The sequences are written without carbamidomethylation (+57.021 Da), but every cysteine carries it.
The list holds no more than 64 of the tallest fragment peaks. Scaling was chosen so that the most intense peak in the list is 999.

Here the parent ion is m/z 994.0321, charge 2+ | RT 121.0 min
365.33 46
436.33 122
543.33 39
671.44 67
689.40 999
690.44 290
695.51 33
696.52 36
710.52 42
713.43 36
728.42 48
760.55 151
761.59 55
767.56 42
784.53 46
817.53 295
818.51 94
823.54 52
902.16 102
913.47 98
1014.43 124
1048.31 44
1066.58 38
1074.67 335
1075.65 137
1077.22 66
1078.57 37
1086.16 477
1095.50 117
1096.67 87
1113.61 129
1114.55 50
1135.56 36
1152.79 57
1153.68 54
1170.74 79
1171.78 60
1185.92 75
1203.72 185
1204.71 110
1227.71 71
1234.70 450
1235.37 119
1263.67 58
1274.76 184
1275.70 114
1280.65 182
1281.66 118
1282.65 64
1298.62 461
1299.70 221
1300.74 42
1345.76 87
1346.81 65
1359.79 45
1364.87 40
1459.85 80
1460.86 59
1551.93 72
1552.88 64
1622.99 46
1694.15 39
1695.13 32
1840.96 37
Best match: LETALNAAESLGGAPGVAAFK - 99%
Mods: none; Monoisotopic mass: 1986.0422 Da; Mass error: +3.7 ppm; Share of listed intensity explained: 70%; Backbone bonds with an ion: 12 of 20; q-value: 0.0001; From protein: Uncharacterized protein (Bd0149, Q6MRD8); Residues whose order the peaks leave open: L1-L5, S10-L11, P15-V17, A19-F20
Ions assigned:
ion	m/z
y(3)	365.33
y(4)	436.33
y(7)-H2O	671.44
y(7)	689.40
y(7) iso1	690.44
b(7)-H2O	695.51
b(7)-NH3	696.52
b(7)	713.43
y(8)	760.55
y(8) iso1	761.59
b(8)-NH3	767.56
b(8)	784.53
y(9)	817.53
y(9) iso1	818.51
b(9)	913.47
y(12)	1074.67
y(12) iso1	1075.65
b(11)-H2O	1095.50
b(11)	1113.61
b(11) iso1	1114.55
b(12)-H2O	1152.79
b(12)	1170.74
b(12) iso1	1171.78
y(13)	1203.72
y(13) iso1	1204.71
b(13)	1227.71
y(14)	1274.76
y(14) iso1	1275.70
b(14)-H2O	1280.65
b(14)	1298.62
b(14) iso1	1299.70
y(15)	1345.76
y(15) iso1	1346.81
y(16)	1459.85
y(16) iso1	1460.86
b(17)	1551.93
b(17) iso1	1552.88
b(18)	1622.99
b(20)	1840.96

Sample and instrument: Experimental condition: organism: Bdellovibrio bacteriovorus; material: cells; extract: sucrose gradient top fraction (soluble cytosolic proteins); method: LTQ Orbitrap Velos, CID, 120 min stepped gradient. Protease used: trypsin. Fragmentation mode: CID. Fragment tolerance: 0.5 m/z.